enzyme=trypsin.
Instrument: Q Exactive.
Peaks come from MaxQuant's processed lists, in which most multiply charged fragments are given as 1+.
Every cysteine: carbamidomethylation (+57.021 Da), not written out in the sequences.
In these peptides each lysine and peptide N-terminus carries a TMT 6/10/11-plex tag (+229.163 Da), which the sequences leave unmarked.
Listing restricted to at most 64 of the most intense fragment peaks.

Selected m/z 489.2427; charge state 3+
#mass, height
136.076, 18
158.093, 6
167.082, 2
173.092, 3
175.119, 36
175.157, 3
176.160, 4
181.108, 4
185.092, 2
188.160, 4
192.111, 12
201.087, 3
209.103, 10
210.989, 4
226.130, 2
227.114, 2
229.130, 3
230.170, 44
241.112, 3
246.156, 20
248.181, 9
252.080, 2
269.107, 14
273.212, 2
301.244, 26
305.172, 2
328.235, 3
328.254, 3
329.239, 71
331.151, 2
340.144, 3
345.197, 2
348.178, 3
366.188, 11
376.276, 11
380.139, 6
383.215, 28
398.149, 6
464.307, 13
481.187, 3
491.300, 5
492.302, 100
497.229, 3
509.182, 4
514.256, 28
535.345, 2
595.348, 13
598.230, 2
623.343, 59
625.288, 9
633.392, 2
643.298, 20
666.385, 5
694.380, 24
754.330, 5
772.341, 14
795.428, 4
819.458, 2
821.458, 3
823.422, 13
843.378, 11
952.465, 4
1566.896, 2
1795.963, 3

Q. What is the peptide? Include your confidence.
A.
1) VFM[Oxidation]AEEMHAR (firm, 99%)

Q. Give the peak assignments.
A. b1+ (329.239); b3+ (623.343); intact tag (230.170); y1+ (175.119); y4+ (514.256); y3+ (383.215); a1+ (301.244); b4+ (694.380); y2+ (246.156); y5+ (643.298); internal MH (269.107); y6+ (772.341); b5+ (823.422); a3+ (595.348); y3++ (192.111); y7+ (843.378); y3-NH3+ (366.188); internal HA (209.103); y5-H2O+ (625.288); internal EMH (398.149); y1-NH3+ (158.093); internal EMH-H2O (380.139); a4+ (666.385); y6-H2O+ (754.330); b6+ (952.465); a5+ (795.428); internal HA-CO (181.108); y4-NH3+ (497.229); internal MH-CO (241.112); internal AE (201.087); internal MHA (340.144); y2-NH3+ (229.130); internal AE-CO (173.092)

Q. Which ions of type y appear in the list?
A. y1, y2, y3, y4, y5, y6 and y7.

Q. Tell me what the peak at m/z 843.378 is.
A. m/z 843.378: y7+, the last 7 residues (AEEMHAR), charge 1+.

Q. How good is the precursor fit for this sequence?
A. That is an error of +0.4 ppm, since the calculated m/z is 489.2425.

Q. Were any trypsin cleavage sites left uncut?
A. It has none.